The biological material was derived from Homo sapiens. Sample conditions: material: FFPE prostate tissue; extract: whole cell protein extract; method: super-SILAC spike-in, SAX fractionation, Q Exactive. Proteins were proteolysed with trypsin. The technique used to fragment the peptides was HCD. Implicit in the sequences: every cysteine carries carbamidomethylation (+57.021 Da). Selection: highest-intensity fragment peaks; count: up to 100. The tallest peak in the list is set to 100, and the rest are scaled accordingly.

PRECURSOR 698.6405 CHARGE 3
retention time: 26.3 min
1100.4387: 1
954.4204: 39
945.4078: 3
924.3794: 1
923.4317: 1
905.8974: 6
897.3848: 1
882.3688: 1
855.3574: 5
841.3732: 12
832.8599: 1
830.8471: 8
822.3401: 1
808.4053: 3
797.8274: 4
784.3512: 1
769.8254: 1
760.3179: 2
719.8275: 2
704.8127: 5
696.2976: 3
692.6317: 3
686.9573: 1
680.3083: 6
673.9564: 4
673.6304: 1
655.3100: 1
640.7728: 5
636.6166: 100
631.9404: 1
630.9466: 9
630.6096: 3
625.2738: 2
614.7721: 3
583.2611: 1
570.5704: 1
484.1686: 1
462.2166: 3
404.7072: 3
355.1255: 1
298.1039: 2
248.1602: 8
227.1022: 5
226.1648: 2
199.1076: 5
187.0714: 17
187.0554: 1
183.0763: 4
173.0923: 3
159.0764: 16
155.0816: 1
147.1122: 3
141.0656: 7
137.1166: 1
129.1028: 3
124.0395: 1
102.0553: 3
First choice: GEPENEEKEEN[Deamidated]KSSEETK
Match confidence: 99%
Modifications: deamidation on N11
Elemental formula: C83H132N22O41
Calculated mass: 2092.8920 Da
Backbone bonds with an ion: 11 of 17
Observed mass: 2092.900 Da
Stretches of unproven order: G1-E2, K8-E10, S13-E16
Labelled peaks: {"636.6166": "y16+++", "954.4204": "y16++", "187.0714": "b2", "159.0764": "a2", "841.3732": "y14++", "248.1602": "y2", "680.3083": "y6", "905.8974": "y15++", "129.1028": "y1-H2O", "147.1122": "y1", "462.2166": "y8++", "692.6317": "prec-H2O+++", "102.0553": "Imm-E", "945.4078": "y16-H2O++", "404.7072": "y7++", "808.4053": "y7", "719.8275": "y12++", "784.3512": "y13++", "655.3100": "y11++", "832.8599": "y14-NH3++", "897.3848": "y15-NH3++", "923.4317": "y8"}